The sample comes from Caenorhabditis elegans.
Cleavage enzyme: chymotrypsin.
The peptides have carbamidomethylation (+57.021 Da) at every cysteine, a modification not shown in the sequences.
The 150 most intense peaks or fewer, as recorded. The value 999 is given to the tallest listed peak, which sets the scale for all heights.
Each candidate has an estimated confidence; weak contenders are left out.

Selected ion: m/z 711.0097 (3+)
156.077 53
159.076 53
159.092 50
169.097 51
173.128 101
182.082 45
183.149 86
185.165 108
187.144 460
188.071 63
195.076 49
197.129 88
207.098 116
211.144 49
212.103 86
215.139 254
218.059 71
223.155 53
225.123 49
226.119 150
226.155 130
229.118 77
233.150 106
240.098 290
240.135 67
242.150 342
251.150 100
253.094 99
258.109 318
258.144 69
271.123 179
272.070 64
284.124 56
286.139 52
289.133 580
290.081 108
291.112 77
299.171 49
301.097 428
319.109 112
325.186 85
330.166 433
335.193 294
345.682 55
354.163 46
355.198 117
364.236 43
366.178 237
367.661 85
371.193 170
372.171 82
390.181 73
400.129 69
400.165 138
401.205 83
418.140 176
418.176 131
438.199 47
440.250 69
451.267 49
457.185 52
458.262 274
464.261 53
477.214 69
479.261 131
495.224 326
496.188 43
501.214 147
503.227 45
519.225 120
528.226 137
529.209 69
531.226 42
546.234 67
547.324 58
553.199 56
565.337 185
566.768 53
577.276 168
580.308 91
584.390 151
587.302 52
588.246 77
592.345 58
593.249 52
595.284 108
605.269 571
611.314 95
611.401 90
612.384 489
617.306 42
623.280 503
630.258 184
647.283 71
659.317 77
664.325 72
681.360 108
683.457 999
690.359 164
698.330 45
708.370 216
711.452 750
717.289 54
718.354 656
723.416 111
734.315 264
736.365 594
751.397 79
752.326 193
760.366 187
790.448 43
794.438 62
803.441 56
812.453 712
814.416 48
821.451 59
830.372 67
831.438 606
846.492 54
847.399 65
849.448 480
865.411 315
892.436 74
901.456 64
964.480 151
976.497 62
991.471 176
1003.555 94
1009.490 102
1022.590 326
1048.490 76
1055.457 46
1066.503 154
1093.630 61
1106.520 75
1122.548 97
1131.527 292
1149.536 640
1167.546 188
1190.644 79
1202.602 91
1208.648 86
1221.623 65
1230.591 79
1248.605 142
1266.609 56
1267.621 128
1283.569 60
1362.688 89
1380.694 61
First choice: EQLDHIICGTVIQECKTS (prob. 0.99)
Modified residues: only the fixed ones | Formula: C88H147N25O32S2 | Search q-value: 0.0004 | Protein match: Probable 3-ketoacyl-CoA thiolase (hadb-1, P34255) | Residues: 68-85 | Species: Caenorhabditis elegans | Measured neutral mass: 2130.007 Da | Termini: one end was not made by the enzyme | Residues the ladder does not order: E1-Q2, D4-H5, Q13-E14, T17-S18
Ions assigned:
* 718.354 = b6-18
* 1149.536 = b10-18
* 831.438 = b7-18
* 736.365 = b6
* 605.269 = b5-18
* 623.280 = b5
* 849.448 = b7
* 301.097 = internal CGT-18
* 495.224 = y4
* 258.109 = b2
* 865.411 = y7
* 335.193 = y3
* 240.098 = b2-18
* 734.315 = y6-18
* 366.178 = internal LDH
* 708.370 = a6
* 752.326 = y6
* 1167.546 = b10
* 991.471 = b8-18
* 418.140 = internal QEC
* 371.193 = b3
* 690.359 = b12^2
* 1066.503 = b9
* 964.480 = y8
* 1248.605 = b11-18
* 400.165 = internal ECK-18
* 479.261 = internal LDHI
* 418.176 = internal ECK
* 519.225 = internal ECKT
* 207.098 = y2
* 319.109 = internal CGT
* 595.284 = a5
* 1122.548 = y10
* 367.661 = y6-18^2
* 372.171 = internal CKT-18
* 1048.490 = b9-18
* 390.181 = internal CKT
* 477.214 = y4-18
* 258.144 = internal GTV
* 400.129 = internal QEC-18
* 240.135 = internal GTV-18
* 546.234 = internal QECK
* 847.399 = y7-18
* 821.451 = a7
* 1266.609 = b11
* 354.163 = b3-17
* 698.330 = y12^2
* 364.236 = internal HII
* 531.226 = internal IQEC